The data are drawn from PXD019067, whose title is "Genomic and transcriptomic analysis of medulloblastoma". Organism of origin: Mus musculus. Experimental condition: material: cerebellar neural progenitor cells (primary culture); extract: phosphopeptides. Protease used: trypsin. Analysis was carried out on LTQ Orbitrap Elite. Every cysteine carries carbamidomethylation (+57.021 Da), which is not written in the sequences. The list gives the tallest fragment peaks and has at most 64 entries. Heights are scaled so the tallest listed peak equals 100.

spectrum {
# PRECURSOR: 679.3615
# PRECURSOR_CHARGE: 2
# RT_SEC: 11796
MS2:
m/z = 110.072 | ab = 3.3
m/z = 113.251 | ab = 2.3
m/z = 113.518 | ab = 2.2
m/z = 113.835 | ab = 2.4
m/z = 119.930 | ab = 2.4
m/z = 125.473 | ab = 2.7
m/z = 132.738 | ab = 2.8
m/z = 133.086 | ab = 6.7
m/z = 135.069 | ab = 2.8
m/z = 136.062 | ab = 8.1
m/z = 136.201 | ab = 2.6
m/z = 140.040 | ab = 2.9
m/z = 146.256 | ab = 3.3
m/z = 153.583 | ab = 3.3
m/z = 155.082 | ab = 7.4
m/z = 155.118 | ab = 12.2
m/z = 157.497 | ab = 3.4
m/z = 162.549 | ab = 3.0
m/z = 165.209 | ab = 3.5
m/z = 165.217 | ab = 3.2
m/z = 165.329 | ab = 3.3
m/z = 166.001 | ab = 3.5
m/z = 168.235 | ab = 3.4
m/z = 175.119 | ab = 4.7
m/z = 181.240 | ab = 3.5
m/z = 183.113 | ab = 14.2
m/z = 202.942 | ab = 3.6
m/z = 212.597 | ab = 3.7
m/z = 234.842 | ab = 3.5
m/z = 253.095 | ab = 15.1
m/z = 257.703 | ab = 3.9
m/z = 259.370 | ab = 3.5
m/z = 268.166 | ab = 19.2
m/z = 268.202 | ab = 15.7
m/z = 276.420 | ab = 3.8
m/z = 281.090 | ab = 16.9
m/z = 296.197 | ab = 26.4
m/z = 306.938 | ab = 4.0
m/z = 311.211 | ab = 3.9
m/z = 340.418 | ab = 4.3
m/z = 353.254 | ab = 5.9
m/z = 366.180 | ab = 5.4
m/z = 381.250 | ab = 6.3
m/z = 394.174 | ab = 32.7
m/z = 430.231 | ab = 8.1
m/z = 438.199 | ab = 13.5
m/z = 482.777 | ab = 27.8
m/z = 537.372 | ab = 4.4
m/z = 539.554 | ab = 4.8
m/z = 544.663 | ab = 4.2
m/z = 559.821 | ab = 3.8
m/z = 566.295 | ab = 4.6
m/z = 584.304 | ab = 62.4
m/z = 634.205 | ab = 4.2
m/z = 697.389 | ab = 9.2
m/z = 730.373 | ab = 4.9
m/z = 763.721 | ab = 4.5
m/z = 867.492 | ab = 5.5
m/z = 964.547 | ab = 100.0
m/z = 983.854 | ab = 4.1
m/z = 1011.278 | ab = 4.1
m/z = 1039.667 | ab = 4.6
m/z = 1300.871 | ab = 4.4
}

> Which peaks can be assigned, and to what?
430.231 (y4+), 584.304 (y6+), 697.389 (y7+), 867.492 (y9+), 964.547 (y10+), 482.777 (y10++), 281.090 (b2+), 394.174 (b3+), 566.295 (y6-H2O+), 183.113 (b2-H3PO4+), 296.197 (b3-H3PO4+), 253.095 (a2+), 366.180 (a3+), 155.082 (int PG), 268.166 (int LPG), 381.250 (int LLPG), 438.199 (int PGPAD)

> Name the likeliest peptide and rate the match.
S[+79.9663]LLPGLLPGPADK, probability 99%

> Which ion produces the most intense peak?
It is y10+ at m/z 964.547: the last 10 residues (PGLLPGPADK), charge 1+.

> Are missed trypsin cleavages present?
No missed cleavages.

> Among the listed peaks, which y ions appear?
y4, y6, y7, y9 and y10.